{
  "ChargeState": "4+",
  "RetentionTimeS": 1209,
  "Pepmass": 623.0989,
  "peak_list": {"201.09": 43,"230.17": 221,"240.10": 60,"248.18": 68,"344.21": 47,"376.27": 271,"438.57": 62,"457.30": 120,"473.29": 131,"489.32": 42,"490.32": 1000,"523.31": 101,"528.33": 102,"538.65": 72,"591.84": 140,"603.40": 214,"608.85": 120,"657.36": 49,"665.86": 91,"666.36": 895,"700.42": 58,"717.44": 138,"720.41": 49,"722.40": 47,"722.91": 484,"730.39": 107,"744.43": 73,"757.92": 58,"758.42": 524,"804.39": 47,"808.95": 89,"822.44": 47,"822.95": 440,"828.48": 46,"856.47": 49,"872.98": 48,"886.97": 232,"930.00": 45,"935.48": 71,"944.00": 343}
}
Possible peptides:
1. (tmt)-NLASDEK(tmt)DLAEQNINK(tmt) (confidence 99%)
Modifications: a TMT 6/10/11-plex tag on the N-terminus, a TMT 6/10/11-plex tag on K7 and a TMT 6/10/11-plex tag on K16 | Elemental formula: C98[13C]12H184N25[15N]3O36 | Theoretical neutral mass: 2488.3742 Da | Explained intensity: 83% | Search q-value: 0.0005 | Protein match: Putative bifunctional purine biosynthesis protein (CTHT_0057880, G0SCN7) | Protein positions: 80-95 | Organism: Chaetomium thermophilum | Order not shown by the fragments: S4-D5, E6-K7
Fragment annotation: {"201.09": "int. AE", "230.17": "whole tag", "344.21": "b1", "376.27": "y1", "457.30": "b2", "473.29": "y2-17", "490.32": "y2", "528.33": "b3", "603.40": "y3", "608.85": "b7^2", "657.36": "b8-18^2", "666.36": "b8^2", "700.42": "y4-17", "717.44": "y4", "722.91": "b9^2", "730.39": "b5", "758.42": "b10^2", "822.95": "b11^2", "828.48": "y5-17", "886.97": "b12^2", "935.48": "b13-17^2", "944.00": "b13^2"}

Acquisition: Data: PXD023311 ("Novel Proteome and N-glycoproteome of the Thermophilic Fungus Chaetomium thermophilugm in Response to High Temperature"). Sample source (organism): Thermochaetoides thermophila. The digestion used trypsin. Precursors were fragmented using HCD; instrument: Q Exactive Plus.